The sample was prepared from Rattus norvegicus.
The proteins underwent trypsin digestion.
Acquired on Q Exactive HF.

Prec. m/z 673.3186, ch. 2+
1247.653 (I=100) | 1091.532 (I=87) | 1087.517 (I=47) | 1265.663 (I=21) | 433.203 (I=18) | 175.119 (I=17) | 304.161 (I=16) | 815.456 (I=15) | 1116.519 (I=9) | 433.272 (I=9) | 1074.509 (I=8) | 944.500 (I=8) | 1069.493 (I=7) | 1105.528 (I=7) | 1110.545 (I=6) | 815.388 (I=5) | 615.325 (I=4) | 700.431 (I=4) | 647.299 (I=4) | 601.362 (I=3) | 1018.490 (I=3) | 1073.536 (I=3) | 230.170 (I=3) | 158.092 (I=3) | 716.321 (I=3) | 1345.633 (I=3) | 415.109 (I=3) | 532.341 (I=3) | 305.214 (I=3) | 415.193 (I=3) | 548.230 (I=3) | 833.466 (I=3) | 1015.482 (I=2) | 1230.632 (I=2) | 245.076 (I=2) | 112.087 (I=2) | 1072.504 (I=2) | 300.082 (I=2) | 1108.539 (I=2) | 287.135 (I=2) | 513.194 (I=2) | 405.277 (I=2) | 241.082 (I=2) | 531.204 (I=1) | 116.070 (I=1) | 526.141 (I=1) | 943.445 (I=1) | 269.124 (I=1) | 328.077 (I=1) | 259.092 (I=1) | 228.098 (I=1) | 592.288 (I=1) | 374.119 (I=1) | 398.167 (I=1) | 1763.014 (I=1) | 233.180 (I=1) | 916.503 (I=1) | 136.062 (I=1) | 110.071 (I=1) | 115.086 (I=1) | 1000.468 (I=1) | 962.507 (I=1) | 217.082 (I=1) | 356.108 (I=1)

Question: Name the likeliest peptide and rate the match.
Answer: [TMTpro]-QVS[Phospho]VDEER (0.99)

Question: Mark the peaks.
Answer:
175.119,y1
304.161,y2
433.203,y3
548.230,y4
647.299,y5
433.272,b1
532.341,b2
158.092,y1-NH3
287.135,y2-NH3
415.193,y3-H2O
531.204,y4-NH3
716.321,y6-H3PO4
815.388,y7-H3PO4
601.362,b3-H3PO4
700.431,b4-H3PO4
815.456,b5-H3PO4
944.500,b6-H3PO4
1073.536,b7-H3PO4
405.277,a1
1345.633,precursor
356.108,int DEE-H2O
374.119,int DEE
112.087,immonium R-NH3
305.214,intact tag

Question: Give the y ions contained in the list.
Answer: y1, y2, y3, y4 and y5.

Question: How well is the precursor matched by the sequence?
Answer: Computed m/z 673.3196, giving -1.5 ppm error.

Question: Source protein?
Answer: Junctophilin (Jph3, D3ZWH2), residues 504 to 511.

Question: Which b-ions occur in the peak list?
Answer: b1 and b2.